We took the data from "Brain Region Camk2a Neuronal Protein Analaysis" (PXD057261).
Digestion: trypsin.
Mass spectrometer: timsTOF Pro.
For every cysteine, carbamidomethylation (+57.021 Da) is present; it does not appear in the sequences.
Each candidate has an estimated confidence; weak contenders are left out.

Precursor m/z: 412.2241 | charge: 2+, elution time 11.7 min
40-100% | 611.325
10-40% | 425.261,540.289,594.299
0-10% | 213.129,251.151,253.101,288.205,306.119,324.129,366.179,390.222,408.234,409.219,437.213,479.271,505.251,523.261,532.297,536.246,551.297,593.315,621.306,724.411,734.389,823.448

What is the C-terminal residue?
That is arginine (R).

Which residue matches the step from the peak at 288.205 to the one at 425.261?
A residue mass of 137.059, that of histidine (H), matches the observed gap of 137.056.

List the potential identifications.
[+27.9949]-AIADHIR
Match confidence: 0.85

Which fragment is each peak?
int(HI) 251.151, y2 288.205, int(ADH) 324.129, int(DHI) 366.179, y3-NH3 408.234, y3 425.261, int(IADH) 437.213, y4-NH3 523.261, b5 536.246, y4 540.289, y5-H2O 593.315, y5-NH3 594.299, y5 611.325, y6 724.411

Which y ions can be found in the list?
y2, y3, y4, y5 and y6.

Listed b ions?
b5.

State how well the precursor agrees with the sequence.
The computed m/z is 412.2247; the error is therefore -1.4 ppm.